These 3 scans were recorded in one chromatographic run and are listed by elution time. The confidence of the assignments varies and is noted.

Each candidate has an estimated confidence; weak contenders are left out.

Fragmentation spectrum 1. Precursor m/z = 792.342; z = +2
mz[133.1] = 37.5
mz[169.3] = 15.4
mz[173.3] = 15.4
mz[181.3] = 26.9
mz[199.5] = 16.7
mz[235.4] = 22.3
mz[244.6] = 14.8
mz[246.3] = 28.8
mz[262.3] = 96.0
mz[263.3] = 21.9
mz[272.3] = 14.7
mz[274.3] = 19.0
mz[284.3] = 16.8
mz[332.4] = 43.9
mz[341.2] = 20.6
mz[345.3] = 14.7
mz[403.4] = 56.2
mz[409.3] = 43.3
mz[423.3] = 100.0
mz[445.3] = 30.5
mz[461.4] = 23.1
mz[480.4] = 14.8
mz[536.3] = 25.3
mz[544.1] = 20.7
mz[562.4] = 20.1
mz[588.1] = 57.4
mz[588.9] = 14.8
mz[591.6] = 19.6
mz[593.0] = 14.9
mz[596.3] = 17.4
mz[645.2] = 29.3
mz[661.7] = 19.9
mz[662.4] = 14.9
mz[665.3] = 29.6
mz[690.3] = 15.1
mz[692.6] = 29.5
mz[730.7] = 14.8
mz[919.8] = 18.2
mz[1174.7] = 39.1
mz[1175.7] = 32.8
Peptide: no reliable match

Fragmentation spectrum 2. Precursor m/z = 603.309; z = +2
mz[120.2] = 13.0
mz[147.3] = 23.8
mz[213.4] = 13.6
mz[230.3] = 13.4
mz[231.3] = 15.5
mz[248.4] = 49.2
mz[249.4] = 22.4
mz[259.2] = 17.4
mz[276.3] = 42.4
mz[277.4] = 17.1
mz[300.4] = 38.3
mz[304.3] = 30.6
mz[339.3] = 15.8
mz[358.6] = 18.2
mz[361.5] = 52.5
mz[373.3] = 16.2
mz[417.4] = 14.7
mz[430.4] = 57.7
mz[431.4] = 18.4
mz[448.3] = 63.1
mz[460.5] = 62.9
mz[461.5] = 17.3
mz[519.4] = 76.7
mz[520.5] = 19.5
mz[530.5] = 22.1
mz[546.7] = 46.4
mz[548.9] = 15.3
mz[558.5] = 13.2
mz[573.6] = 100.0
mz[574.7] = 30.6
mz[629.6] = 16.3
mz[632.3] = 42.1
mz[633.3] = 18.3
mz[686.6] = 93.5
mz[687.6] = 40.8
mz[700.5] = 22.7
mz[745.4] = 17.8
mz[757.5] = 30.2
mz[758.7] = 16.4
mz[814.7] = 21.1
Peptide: ETC[Carbamidomethyl]ELLVWR
Probability: 0.30
Next best: anything else, 0.70
Fragment annotation: b2-H2O at 213.4, b2 at 231.3, y2 at 361.5, b3-H2O at 373.3, y3 at 460.5, y3+i at 461.5, y4 at 573.6, y4+i at 574.7, y5 at 686.6, y5+i at 687.6

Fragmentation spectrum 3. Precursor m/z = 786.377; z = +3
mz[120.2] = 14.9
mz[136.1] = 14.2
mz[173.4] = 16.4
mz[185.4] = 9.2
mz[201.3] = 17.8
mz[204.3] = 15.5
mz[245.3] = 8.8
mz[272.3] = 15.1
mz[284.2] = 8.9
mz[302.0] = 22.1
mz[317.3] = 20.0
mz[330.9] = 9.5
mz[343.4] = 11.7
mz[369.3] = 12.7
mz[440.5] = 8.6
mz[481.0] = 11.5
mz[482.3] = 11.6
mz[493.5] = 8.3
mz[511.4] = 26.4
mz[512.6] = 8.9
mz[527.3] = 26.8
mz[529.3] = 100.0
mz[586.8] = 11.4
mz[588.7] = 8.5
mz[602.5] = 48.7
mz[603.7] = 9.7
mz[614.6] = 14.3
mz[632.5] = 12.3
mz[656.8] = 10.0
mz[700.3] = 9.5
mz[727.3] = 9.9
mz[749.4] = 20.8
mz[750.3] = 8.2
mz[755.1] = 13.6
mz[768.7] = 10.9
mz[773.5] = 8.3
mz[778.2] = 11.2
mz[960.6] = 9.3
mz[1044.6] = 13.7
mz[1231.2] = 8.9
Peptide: TVYFDFQVGEDPPLFPSENR
Probability: 0.90
Taxon: Mus musculus
Fragment annotation: imm(F) at 120.2, imm(Y) at 136.1, a2 at 173.4, b2 at 201.3, y2-NH3 at 272.3, y5^2 at 302.0, b4-H2O at 493.5, b4 at 511.4, b4+i at 512.6, y9^2 or b9^2 at 529.3, y10^2 at 586.8, y5 at 602.5, y5+i at 603.7, b12^2 at 700.3, y6 at 749.4, y6+i at 750.3, b6 at 773.5

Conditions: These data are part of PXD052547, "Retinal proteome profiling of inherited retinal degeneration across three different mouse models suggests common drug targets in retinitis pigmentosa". Sample: Mus musculus. The study profiles the retinal proteome of three inherited retinal degeneration mouse models (rd10, RhoP23H/WT and Rpe65 knockout) against age- and sex-matched wild-type mice to find shared disease pathways and drug targets in retinitis pigmentosa. Cohorts were raised at two institutions and measured in three facilities with data-dependent or data-independent acquisition. The runs here are P23H heterozygous retinas from one data-dependent acquisition cohort. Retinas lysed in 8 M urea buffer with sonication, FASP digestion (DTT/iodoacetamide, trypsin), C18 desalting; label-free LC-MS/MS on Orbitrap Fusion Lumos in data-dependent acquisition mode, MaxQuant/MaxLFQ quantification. The sample: material: retina; genotype: RhoP23H/WT heterozygous; health: retinitis pigmentosa model (autosomal dominant). The protein sample was treated with trypsin for digestion. Instrument used: Orbitrap Fusion Lumos. Fragmentation used: HCD. Expect fragment mass errors of up to 0.5 m/z.